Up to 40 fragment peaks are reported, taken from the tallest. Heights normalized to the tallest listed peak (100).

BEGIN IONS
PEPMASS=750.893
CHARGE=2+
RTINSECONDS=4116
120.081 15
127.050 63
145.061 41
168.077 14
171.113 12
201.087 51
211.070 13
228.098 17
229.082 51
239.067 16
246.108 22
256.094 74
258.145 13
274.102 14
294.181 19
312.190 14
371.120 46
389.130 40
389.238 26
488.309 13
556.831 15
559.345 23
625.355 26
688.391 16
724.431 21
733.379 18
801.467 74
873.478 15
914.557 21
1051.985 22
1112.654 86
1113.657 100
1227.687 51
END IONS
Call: none found
Neutral mass: 1499.771 Da

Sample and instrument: Proteolytic enzyme: trypsin. Run on Q Exactive Plus, fragmented with HCD.